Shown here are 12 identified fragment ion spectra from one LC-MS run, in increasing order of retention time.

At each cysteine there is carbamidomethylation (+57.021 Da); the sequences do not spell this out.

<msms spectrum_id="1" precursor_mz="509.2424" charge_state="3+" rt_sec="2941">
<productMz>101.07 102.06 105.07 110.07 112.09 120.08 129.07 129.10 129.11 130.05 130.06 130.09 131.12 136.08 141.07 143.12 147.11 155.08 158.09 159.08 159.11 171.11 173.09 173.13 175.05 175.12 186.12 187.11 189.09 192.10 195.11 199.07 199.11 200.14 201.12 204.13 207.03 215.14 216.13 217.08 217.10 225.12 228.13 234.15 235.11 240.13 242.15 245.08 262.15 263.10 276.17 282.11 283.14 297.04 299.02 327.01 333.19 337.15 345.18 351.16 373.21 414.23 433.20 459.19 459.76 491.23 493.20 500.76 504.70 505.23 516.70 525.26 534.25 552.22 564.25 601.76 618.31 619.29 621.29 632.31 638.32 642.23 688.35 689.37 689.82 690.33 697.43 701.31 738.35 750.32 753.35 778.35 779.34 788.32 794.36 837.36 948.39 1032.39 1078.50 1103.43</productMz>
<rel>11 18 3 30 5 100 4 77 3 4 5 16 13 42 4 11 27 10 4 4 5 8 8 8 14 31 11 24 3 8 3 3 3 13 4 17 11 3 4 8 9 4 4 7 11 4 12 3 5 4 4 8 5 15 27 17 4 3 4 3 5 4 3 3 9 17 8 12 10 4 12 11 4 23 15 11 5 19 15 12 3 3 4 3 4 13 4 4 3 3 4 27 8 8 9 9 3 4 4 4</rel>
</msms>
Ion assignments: [(147.11, "y1 +K"), (204.13, "y2 +G"), (433.20, "y4 +NN[Deamidated]"), (534.25, "y5 +T"), (621.29, "y6 +S"), (750.32, "y7 +E"), (837.36, "y8 +S"), (1078.50, "y10 +LQ"), (632.31, "y12²⁺ +GK"), (689.82, "y13²⁺ +D"), (263.10, "b2 +FD"), (689.37, "b6"), (129.10, "y1-H2O"), (130.09, "y1-NH3"), (186.12, "y2-H2O"), (187.11, "y2-NH3"), (948.39, "y9-NH3"), (235.11, "a2"), (414.23, "int(DGKL)"), (101.07, "imm Q"), (102.06, "imm E"), (120.08, "imm F")]
Interpretation: FDGKLQSESTNN[Deamidated]GK (95%)
Error: -0.2 ppm | Share of listed intensity explained: 36% | Bond coverage: 10 of 13 | Order not fixed by the main ion series: G3-K4, L5-Q6, N11-N12

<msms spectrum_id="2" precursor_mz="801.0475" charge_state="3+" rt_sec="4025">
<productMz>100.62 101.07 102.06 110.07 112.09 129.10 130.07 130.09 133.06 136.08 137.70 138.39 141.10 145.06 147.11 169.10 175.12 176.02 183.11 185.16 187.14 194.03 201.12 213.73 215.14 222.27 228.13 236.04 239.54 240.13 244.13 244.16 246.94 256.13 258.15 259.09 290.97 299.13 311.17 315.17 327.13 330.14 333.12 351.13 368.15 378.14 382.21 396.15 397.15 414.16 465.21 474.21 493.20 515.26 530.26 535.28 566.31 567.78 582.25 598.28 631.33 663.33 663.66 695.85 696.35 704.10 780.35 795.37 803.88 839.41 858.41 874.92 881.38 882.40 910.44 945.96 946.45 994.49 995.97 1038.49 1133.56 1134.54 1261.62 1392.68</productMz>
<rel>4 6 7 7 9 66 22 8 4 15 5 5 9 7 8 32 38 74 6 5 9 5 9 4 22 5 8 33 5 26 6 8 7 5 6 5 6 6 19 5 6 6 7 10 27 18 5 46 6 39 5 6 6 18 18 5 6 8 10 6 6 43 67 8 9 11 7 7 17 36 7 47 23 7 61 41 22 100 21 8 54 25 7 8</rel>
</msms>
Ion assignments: [(175.12, "y1 +R"), (515.26, "y4 +PNE"), (1133.56, "y9"), (631.33, "y10²⁺ +K"), (695.85, "y11²⁺ +E"), (803.88, "y13²⁺ +TD"), (839.41, "y14²⁺ +A"), (874.92, "y15²⁺ +A"), (910.44, "y16²⁺ +A"), (945.96, "y17²⁺ +A"), (994.49, "y18²⁺ +P"), (327.13, "b4"), (414.16, "b5 +S"), (582.25, "b7 +PA"), (795.37, "b10 +AAA"), (396.15, "b5-H2O"), (493.20, "b6-H2O"), (299.13, "a4"), (240.13, "int(PAA)"), (244.13, "int(AAT)"), (256.13, "int(SPA)"), (311.17, "int(PAAA)"), (315.17, "int(AAAT)"), (382.21, "int(PAAAA)"), (101.07, "imm Q"), (102.06, "imm E"), (112.09, "imm R-NH3"), (136.08, "imm Y"), (696.35, "y11²⁺ M+1")]
Interpretation: [Gln->pyro-Glu]-QGTGSPAAAATDEKPKETYPNER (99%)
Error: +0.6 ppm | Share of listed intensity explained: 46% | Bond coverage: 12 of 22 | Order not fixed by the main ion series: Q1-G4, T11-D12, P15-Y19, P20-E22

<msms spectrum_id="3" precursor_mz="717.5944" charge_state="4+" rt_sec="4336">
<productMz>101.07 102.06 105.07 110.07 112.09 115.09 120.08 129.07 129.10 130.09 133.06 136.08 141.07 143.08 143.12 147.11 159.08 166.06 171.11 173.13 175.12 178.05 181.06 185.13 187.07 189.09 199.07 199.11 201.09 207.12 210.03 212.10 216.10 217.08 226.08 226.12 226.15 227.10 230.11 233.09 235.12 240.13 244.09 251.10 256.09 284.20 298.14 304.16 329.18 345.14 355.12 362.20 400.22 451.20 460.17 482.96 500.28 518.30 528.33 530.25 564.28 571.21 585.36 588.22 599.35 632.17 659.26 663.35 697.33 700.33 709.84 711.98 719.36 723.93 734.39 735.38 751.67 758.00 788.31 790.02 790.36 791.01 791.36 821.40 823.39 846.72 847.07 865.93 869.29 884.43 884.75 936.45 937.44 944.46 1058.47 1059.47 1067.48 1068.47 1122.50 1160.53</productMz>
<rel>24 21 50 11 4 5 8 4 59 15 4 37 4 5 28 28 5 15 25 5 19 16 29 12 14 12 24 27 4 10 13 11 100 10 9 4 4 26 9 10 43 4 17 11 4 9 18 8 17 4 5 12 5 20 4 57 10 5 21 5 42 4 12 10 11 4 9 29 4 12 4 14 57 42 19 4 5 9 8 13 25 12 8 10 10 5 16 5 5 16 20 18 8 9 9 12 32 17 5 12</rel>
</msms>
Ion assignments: [(147.11, "y1 +K"), (362.20, "y3 +TN"), (944.46, "y9"), (530.25, "y10²⁺ +D"), (1160.53, "y11 +T"), (1067.48, "y20²⁺"), (711.98, "y20³⁺"), (790.02, "y22³⁺ +PH"), (846.72, "y24³⁺ +AV"), (884.43, "y25³⁺ +L"), (216.10, "b2 +SQ"), (329.18, "b3 +L"), (400.22, "b4 +A"), (129.10, "y1-H2O"), (130.09, "y1-NH3"), (1058.47, "y20-H2O²⁺"), (199.07, "b2-NH3"), (284.20, "int(LAV)"), (101.07, "imm Q"), (102.06, "imm E"), (110.07, "imm H"), (790.36, "y22³⁺ M+1")]
Interpretation: SQLAVPHPETQDSSTQTDTSHSGITNK selected as M+1 (90%)
Share of listed intensity explained: 30% | Bond coverage: 10 of 26 | Order not fixed by the main ion series: S1-Q2, P6-H7, P8-Q16, T19-I24, T25-N26
Looks chimeric with: SEQDQAENEGEDSAVLM[Oxidation]ER (3+, m/z 718.30): y1 175.12, b2 217.08, y2 304.16, b3 345.14, y3 451.20, y4 564.28, b5 588.22, y5 663.35, y6 734.39, b7 788.31, y8 936.45, y10 1122.50

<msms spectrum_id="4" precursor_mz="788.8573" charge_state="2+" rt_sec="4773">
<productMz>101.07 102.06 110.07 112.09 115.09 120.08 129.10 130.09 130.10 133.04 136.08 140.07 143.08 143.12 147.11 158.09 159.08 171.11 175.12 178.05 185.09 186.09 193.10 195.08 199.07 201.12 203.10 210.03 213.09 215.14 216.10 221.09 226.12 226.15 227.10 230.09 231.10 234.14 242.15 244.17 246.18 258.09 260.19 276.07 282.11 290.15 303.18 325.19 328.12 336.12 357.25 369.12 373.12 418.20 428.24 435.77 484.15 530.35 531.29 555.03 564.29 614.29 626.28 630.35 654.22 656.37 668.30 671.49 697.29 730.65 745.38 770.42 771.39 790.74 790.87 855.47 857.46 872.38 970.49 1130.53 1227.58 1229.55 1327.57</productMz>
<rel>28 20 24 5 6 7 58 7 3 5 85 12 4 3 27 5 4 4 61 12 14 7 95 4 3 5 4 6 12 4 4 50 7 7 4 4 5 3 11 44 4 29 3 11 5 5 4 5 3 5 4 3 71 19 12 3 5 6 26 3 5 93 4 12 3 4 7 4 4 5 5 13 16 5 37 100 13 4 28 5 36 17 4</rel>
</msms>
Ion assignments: [(175.12, "y1 +R"), (290.15, "y2 +D"), (418.20, "y3 +Q"), (531.29, "y4 +I"), (630.35, "y5 +V"), (855.47, "y7 +PQ"), (428.24, "y7²⁺"), (970.49, "y8 +D"), (1130.53, "y9 +C"), (1227.58, "y10 +P"), (614.29, "y10²⁺"), (221.09, "b2 +GY"), (158.09, "y1-NH3"), (193.10, "a2"), (185.09, "int(DP-CO)"), (213.09, "int(DP)"), (226.12, "int(PQ)"), (227.10, "int(Q[Deamidated]P)"), (230.09, "int(PC-CO)"), (242.15, "int(IQ)"), (258.09, "int(PC)"), (276.07, "int(CD)"), (325.19, "int(PQV)"), (373.12, "int(PCD)"), (101.07, "imm Q"), (112.09, "imm R-NH3"), (133.04, "imm C(cam)"), (136.08, "imm Y")]
Interpretation: GYQ[Deamidated]PCDPQVIQDR (98%)
Error: +0.8 ppm | Share of listed intensity explained: 63% | Bond coverage: 10 of 12 | Order not fixed by the main ion series: G1-Y2, P7-Q8

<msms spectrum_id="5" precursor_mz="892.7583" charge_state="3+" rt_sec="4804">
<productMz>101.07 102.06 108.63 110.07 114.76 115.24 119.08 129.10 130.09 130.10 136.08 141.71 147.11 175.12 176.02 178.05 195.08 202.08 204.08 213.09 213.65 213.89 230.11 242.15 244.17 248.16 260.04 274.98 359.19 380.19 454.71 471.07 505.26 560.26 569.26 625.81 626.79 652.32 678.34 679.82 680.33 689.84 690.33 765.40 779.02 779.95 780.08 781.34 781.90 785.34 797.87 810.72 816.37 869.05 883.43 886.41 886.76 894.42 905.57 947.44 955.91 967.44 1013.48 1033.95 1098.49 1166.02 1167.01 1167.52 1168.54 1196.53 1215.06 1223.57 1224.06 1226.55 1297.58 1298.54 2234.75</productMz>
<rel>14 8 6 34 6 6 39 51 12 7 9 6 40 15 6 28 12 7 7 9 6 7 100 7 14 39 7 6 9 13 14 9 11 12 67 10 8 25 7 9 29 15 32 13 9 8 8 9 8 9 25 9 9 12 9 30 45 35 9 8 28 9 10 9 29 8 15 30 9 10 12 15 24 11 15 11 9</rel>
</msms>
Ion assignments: [(147.11, "y1 +K"), (248.16, "y2 +T"), (505.26, "y4 +QE"), (652.32, "y5 +F"), (765.40, "y6 +I"), (1196.53, "y10"), (1297.58, "y11 +T"), (1098.49, "y18²⁺"), (1167.01, "y19²⁺ +H"), (1223.57, "y20²⁺ +L"), (230.11, "b2 +TQ"), (894.42, "b7"), (569.26, "b9²⁺ +QD"), (625.81, "b10²⁺ +I"), (689.84, "b11²⁺ +Q"), (797.87, "b13²⁺ +TD"), (955.91, "b16²⁺ +NSD"), (129.10, "y1-H2O"), (130.09, "y1-NH3"), (359.19, "y3-H2O"), (1215.06, "y20-NH3²⁺"), (213.09, "b2-NH3"), (560.26, "b9-H2O²⁺"), (886.41, "parent-H2O³⁺"), (886.76, "parent-NH3³⁺"), (202.08, "int(NS)"), (242.15, "int(QL)"), (380.19, "int(LHE)"), (101.07, "imm Q"), (102.06, "imm E"), (110.07, "imm H"), (690.33, "b11²⁺ M+1"), (1167.52, "y19²⁺ M+1")]
Interpretation: TQLHEERQDIQTDNSDIFQETK selected as M+1 (90%)
Share of listed intensity explained: 63% | Bond coverage: 14 of 21 | Order not fixed by the main ion series: T1-Q2, E5-R7, Q8-D9, N14-D16, Q19-E20

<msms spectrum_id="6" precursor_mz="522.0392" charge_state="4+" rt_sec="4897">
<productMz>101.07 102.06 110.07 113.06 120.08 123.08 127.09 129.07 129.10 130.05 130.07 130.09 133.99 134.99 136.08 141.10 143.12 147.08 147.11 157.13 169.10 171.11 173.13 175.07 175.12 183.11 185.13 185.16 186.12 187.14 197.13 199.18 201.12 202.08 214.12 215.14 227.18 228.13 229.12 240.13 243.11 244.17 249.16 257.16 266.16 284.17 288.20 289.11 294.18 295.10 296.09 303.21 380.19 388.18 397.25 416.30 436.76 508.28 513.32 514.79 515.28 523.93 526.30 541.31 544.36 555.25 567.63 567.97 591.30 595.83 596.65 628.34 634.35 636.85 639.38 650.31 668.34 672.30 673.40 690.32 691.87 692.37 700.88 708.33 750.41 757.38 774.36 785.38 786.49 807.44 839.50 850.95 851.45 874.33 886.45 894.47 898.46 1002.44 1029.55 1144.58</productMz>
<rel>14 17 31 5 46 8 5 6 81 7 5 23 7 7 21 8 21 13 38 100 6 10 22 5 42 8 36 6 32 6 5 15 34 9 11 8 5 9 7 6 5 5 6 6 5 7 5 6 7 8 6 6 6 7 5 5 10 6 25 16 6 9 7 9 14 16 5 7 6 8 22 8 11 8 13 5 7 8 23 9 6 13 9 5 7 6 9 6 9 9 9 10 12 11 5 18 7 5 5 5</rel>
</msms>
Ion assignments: [(175.12, "y1 +R"), (303.21, "y2 +K"), (416.30, "y3 +L"), (544.36, "y4 +Q"), (673.40, "y5 +E"), (786.49, "y6 +I"), (1029.55, "y8 +NE"), (1144.58, "y9 +D"), (636.85, "y10²⁺ +K"), (700.88, "y11²⁺ +Q"), (750.41, "y12²⁺ +V"), (807.44, "y13²⁺ +N"), (850.95, "y14²⁺ +S"), (567.63, "y14³⁺"), (894.47, "y15²⁺ +S"), (596.65, "y15³⁺"), (634.35, "y16³⁺ +I"), (185.13, "b2 +AL"), (628.34, "y10-NH3²⁺"), (691.87, "y11-H2O²⁺"), (692.37, "y11-NH3²⁺"), (157.13, "a2"), (289.11, "int(SSN)"), (388.18, "int(SSNV)"), (101.07, "imm Q"), (102.06, "imm E"), (567.97, "y14³⁺ M+1"), (851.45, "y14²⁺ M+1")]
Interpretation: ALISSNVQKDNEIEQLKR (99%)
Error: +2.4 ppm | Share of listed intensity explained: 34% | Bond coverage: 15 of 17 | Order not fixed by the main ion series: A1-L2, N11-E12

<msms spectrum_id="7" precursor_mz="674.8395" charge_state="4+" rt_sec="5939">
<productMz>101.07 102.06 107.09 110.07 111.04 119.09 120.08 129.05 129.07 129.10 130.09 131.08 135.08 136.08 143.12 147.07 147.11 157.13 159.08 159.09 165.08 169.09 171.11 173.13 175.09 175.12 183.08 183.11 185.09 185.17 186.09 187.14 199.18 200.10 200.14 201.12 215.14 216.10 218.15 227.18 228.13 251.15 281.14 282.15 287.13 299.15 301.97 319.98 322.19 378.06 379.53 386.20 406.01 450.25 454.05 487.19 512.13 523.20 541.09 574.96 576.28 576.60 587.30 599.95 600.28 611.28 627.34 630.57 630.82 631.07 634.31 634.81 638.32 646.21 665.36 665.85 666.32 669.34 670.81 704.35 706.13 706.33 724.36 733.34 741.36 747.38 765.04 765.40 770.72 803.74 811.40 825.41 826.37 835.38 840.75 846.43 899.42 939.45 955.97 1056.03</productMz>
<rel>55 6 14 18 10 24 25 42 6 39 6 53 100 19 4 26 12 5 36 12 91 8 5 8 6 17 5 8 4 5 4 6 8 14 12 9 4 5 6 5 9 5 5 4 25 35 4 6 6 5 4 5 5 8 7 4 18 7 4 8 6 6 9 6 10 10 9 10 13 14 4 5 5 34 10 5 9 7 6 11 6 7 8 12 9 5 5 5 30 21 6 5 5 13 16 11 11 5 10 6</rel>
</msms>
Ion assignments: [(175.12, "y1 +R"), (322.19, "y2 +F"), (450.25, "y3 +Q"), (587.30, "y4 +H"), (724.36, "y5 +H"), (811.40, "y6 +S"), (939.45, "y7 +Q"), (670.81, "y10²⁺ +SWQ"), (706.33, "y11²⁺ +A"), (835.38, "y13²⁺ +EE"), (899.42, "y14²⁺ +K"), (599.95, "y14³⁺"), (955.97, "y15²⁺ +L"), (1056.03, "y17²⁺ +SL"), (704.35, "y17³⁺"), (770.72, "y19³⁺ +AQ"), (803.74, "y20³⁺ +V"), (846.43, "y21³⁺ +Q"), (159.08, "b2 +SA"), (287.13, "b3 +Q"), (386.20, "b4 +V"), (826.37, "y13-H2O²⁺"), (131.08, "a2"), (101.07, "imm Q"), (102.06, "imm E"), (110.07, "imm H"), (120.08, "imm F"), (159.09, "imm W")]
Interpretation: SAQVAQSLLKEEASWQQSHHQFR selected as M+1 (90%)
Share of listed intensity explained: 33% | Bond coverage: 16 of 22 | Order not fixed by the main ion series: S1-A2, A5-Q6, S7-L8, S14-Q16

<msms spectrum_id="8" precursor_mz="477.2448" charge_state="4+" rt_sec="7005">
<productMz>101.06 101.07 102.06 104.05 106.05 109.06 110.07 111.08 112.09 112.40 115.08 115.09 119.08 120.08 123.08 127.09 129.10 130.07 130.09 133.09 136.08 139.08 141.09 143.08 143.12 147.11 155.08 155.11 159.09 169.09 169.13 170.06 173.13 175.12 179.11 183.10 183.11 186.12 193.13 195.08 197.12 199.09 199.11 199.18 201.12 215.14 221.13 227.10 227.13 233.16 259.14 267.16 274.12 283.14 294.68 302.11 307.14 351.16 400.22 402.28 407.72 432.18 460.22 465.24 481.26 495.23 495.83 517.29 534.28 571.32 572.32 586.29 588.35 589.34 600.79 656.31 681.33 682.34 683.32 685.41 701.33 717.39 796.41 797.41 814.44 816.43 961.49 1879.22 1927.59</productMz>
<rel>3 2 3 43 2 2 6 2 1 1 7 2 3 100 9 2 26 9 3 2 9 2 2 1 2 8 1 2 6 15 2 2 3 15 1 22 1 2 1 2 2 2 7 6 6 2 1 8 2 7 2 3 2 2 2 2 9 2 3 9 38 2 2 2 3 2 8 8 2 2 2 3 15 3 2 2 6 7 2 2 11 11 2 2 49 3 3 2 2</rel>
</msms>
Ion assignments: [(175.12, "y1 +R"), (402.28, "y3 +KV"), (588.35, "y5 +AD"), (294.68, "y5²⁺"), (717.39, "y6 +E"), (814.44, "y7 +P"), (407.72, "y7²⁺"), (481.26, "y8²⁺ +F"), (432.18, "b4"), (193.13, "y3-NH3²⁺"), (571.32, "y5-NH3"), (797.41, "y7-NH3"), (186.12, "int(GK)"), (199.11, "int(PE-CO)"), (227.10, "int(PE)"), (274.12, "int(WD-CO)"), (302.11, "int(WD)"), (400.22, "int(N[Deamidated]GKV)"), (102.06, "imm E"), (104.05, "imm M"), (112.09, "imm R-NH3"), (120.08, "imm F"), (159.09, "imm W")]
Interpretation: MN[Deamidated]GKVWDLFPEADKVR (90%)
Error: +2.4 ppm | Share of listed intensity explained: 54% | Bond coverage: 7 of 15 | Order not fixed by the main ion series: M1-K4, V5-L8, A12-D13, K14-V15

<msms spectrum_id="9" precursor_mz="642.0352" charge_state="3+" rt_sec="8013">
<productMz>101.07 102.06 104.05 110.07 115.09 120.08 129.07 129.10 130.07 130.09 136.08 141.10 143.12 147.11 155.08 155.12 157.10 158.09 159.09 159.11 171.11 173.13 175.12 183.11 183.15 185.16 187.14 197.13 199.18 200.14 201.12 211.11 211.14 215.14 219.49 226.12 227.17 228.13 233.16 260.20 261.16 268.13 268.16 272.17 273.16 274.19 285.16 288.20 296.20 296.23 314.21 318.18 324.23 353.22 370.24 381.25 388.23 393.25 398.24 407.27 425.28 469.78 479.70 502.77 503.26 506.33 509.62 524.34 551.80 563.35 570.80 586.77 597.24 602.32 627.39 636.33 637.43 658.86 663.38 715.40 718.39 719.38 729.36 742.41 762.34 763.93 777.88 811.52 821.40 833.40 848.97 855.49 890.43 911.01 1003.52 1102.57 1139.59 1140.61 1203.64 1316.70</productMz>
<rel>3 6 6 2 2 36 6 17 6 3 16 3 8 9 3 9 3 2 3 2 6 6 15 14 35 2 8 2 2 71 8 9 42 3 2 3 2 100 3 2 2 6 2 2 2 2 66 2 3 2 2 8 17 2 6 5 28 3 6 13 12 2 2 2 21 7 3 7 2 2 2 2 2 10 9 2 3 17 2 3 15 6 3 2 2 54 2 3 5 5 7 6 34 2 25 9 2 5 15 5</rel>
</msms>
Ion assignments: [(175.12, "y1 +R"), (274.19, "y2 +V"), (388.23, "y3 +N"), (503.26, "y4 +N[Deamidated]"), (718.39, "y6 +SK"), (833.40, "y7 +D"), (890.43, "y8 +G"), (1003.52, "y9 +L"), (1102.57, "y10 +V"), (551.80, "y10²⁺"), (1203.64, "y11 +T"), (602.32, "y11²⁺"), (1316.70, "y12 +I"), (658.86, "y12²⁺"), (715.40, "y13²⁺ +I"), (763.93, "y14²⁺ +P"), (848.97, "y16²⁺ +GI"), (228.13, "b2 +NL"), (285.16, "b3 +G"), (398.24, "b4 +I"), (158.09, "y1-NH3"), (211.11, "b2-NH3"), (268.13, "b3-NH3"), (200.14, "a2"), (370.24, "a4"), (143.12, "int(LG-CO)"), (171.11, "int(LG)"), (173.13, "int(TV-CO)"), (183.11, "int(TV-H2O)"), (183.15, "int(IP-CO)"), (187.14, "int(IT-CO)"), (197.13, "int(IT-H2O)"), (199.18, "int(II-CO)"), (201.12, "int(TV)"), (211.14, "int(IP)"), (215.14, "int(IT)"), (227.17, "int(II)"), (268.16, "int(GIP)"), (296.20, "int(ITV-H2O)"), (314.21, "int(ITV)"), (324.23, "int(IPI)"), (381.25, "int(LGIP)"), (425.28, "int(PIIT)"), (524.34, "int(PIITV)"), (637.43, "int(PIITVL)")]
Interpretation: NLGIPIITVLGDSKN[Deamidated]NVR (95%)
Error: +2.5 ppm | Share of listed intensity explained: 74% | Bond coverage: 15 of 17 | Order not fixed by the main ion series: N1-L2, S13-K14

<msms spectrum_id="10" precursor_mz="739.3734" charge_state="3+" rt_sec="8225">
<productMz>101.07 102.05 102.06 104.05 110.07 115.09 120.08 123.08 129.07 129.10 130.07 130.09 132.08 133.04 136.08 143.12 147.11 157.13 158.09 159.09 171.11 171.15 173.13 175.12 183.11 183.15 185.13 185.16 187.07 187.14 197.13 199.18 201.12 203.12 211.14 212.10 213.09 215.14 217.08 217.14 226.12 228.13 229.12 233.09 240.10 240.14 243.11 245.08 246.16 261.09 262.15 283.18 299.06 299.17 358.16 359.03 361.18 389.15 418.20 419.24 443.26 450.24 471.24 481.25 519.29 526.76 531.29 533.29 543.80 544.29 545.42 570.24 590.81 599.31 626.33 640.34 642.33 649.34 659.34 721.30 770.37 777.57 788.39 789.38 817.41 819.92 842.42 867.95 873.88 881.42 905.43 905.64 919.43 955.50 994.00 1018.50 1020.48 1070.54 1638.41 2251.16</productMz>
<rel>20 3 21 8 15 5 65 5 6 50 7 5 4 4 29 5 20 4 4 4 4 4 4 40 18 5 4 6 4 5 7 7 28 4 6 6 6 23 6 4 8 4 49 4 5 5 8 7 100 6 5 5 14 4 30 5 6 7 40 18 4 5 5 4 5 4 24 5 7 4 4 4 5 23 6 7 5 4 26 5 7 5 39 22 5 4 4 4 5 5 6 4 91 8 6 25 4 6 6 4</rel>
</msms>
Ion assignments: [(175.12, "y1 +R"), (246.16, "y2 +A"), (361.18, "y3 +D"), (418.20, "y4 +G"), (531.29, "y5 +L"), (659.34, "y6 +Q"), (788.39, "y7 +E"), (919.43, "y8 +M"), (1018.50, "y9 +V"), (994.00, "y17²⁺"), (229.12, "b2 +ID"), (358.16, "b3 +E"), (471.24, "b4 +I"), (842.42, "b7 +NKE"), (599.31, "b10²⁺ +LNQ"), (158.09, "y1-NH3"), (642.33, "y6-NH3"), (770.37, "y7-H2O"), (526.76, "b9-NH3²⁺"), (201.12, "a2"), (143.12, "int(LG-CO)"), (171.11, "int(LG)"), (187.07, "int(DA)"), (217.08, "int(DE-CO)"), (228.13, "int(IN)"), (233.09, "int(ME-CO)"), (243.11, "int(NQ)"), (245.08, "int(DE)"), (261.09, "int(ME)"), (389.15, "int(MEQ)"), (101.07, "imm Q"), (102.06, "imm E"), (104.05, "imm M")]
Interpretation: IDEINKELNQVMEQLGDAR selected as M+1 (90%)
Share of listed intensity explained: 54% | Bond coverage: 13 of 18 | Order not fixed by the main ion series: I1-D2, N5-E7, L8-Q10

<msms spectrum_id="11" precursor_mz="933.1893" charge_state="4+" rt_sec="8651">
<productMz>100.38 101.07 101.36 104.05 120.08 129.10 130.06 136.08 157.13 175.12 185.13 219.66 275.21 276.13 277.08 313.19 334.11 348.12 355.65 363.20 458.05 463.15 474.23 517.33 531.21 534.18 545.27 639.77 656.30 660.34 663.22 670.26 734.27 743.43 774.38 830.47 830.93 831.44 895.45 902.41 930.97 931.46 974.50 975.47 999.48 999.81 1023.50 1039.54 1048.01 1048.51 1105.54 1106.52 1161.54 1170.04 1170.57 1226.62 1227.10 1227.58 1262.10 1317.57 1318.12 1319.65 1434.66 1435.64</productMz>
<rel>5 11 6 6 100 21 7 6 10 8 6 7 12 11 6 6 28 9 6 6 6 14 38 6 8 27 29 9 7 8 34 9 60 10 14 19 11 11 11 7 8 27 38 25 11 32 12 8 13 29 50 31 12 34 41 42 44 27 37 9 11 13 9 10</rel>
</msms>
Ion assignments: [(275.21, "y2 +KK"), (517.33, "y4 +IE"), (743.43, "y6 +PE"), (830.47, "y7 +S"), (1319.65, "y12"), (660.34, "y12²⁺"), (1434.66, "y13 +D"), (774.38, "y14²⁺ +I"), (830.93, "y15²⁺ +L"), (895.45, "y16²⁺ +E"), (930.97, "y17²⁺ +A"), (974.50, "y18²⁺ +S"), (1048.01, "y19²⁺ +F"), (1105.54, "y20²⁺ +D"), (1170.04, "y21²⁺ +E"), (1226.62, "y22²⁺ +L"), (1262.10, "y23²⁺ +A"), (999.48, "y27³⁺"), (334.11, "b3 +ADM[Oxidation]"), (463.15, "b4 +E"), (534.18, "b5 +A"), (663.22, "b6 +E"), (734.27, "b7 +A"), (129.10, "y1-H2O"), (1161.54, "y21-NH3²⁺"), (670.26, "b7-CH4SO"), (157.13, "int(AL-CO)"), (185.13, "int(AL)"), (276.13, "int(FQ)"), (277.08, "int(M[Oxidation]E)"), (348.12, "int(M[Oxidation]EA)"), (474.23, "int(PTFQ)"), (545.27, "int(PTFQA)"), (101.07, "imm Q"), (104.05, "imm M"), (120.08, "imm F"), (999.81, "y27³⁺ M+1"), (1048.51, "y19²⁺ M+1")]
Interpretation: ADM[Oxidation]EAEAPTFQALEDFSAELIDSGHHASPEIEKK (99%)
Error: +3.5 ppm | Share of listed intensity explained: 71% | Bond coverage: 21 of 33 | Order not fixed by the main ion series: A1-M3, P8-Q11, S23-A27, P29-E30, I31-E32

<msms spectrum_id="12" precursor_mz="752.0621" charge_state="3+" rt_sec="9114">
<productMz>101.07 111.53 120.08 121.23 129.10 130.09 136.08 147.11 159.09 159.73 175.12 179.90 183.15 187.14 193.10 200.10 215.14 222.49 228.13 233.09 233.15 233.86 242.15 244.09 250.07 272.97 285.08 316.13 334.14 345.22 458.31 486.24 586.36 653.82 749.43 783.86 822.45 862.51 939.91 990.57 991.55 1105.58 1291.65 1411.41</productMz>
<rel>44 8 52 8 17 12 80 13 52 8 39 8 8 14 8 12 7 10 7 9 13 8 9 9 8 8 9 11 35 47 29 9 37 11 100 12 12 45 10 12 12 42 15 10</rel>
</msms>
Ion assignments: [(175.12, "y1 +R"), (345.22, "y3 +GL"), (458.31, "y4 +L"), (586.36, "y5 +Q"), (749.43, "y6 +Y"), (862.51, "y7 +L"), (990.57, "y8 +Q"), (1105.58, "y9 +D"), (233.09, "b2-H2O"), (334.14, "b3-H2O"), (187.14, "int(TI-CO)"), (200.10, "int(AQ)"), (215.14, "int(TI)"), (242.15, "int(QL)"), (244.09, "int(DQ)"), (101.07, "imm Q"), (136.08, "imm Y"), (159.09, "imm W")]
Interpretation: YSTIGLAQQWDQLYQLGLR selected as M+1 (90%)
Share of listed intensity explained: 67% | Bond coverage: 8 of 18 | Order not fixed by the main ion series: Y1-W10, G17-L18

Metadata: Biological source: Homo sapiens. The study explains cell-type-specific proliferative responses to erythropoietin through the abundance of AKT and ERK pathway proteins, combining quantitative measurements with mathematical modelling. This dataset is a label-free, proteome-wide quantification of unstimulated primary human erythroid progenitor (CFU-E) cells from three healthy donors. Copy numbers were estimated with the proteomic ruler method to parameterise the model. Sample details: strain: primary erythroid progenitor (CFU-E) cells; material: whole cell lysate; clinical group: healthy donor; treatment: unstimulated, growth factor deprived; method: label-free LC-MS/MS, Q Exactive. The proteins had been digested by trypsin. Fragmentation technique: HCD.